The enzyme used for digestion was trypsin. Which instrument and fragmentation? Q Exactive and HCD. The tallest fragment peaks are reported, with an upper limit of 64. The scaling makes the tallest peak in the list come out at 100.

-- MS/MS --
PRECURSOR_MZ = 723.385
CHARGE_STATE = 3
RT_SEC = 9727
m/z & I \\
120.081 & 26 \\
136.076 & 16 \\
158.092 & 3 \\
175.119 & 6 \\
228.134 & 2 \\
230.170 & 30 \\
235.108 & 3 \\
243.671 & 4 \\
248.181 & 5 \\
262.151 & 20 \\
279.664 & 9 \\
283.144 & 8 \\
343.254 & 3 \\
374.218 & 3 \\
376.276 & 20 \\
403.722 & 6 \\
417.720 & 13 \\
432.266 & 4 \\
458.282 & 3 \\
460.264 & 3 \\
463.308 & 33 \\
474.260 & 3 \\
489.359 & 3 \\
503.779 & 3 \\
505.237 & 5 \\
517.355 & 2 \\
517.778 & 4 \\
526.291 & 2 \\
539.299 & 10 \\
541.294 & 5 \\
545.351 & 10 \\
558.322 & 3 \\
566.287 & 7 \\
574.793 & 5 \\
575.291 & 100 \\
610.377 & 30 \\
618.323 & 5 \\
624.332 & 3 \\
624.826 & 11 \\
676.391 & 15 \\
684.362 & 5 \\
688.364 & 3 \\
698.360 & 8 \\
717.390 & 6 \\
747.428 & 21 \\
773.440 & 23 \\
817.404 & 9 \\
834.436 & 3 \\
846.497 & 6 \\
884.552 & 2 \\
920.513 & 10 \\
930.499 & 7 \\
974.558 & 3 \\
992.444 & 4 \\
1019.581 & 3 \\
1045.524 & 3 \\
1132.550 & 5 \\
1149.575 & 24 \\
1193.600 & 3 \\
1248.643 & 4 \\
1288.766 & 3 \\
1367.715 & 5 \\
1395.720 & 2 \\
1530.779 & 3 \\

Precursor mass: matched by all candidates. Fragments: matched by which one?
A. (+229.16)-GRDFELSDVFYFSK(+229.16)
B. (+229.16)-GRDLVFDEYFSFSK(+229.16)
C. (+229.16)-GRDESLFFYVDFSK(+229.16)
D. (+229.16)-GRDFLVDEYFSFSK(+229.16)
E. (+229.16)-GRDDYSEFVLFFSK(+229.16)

Answer A: (+229.16)-GRDFELSDVFYFSK(+229.16). Matched fragment ions of the b and y series: 18 for A, 5 for B, 6 for C, 5 for D and 5 for E.

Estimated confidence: 99%
Peak assignments: 120.081: imm. F, 136.076: imm. Y, 230.170: tag ion, 235.108: int(FS), 279.664: b3^2+, 376.276: y1, 417.720: b5^2+, 463.308: y2, 474.260: b6^2+, 517.778: b7^2+, 541.294: b3-NH3, 558.322: b3, 566.287: b8-H2O^2+, 575.291: b8^2+, 610.377: y3, 624.826: b9^2+, 688.364: b4-NH3, 698.360: b10^2+, 717.390: precursor-H2O^3+, 773.440: y4, 817.404: b5-NH3, 834.436: b5, 920.513: y5, 1019.581: y6, 1132.550: b8-NH3, 1149.575: b8, 1248.643: b9, 1367.715: a10, 1395.720: b10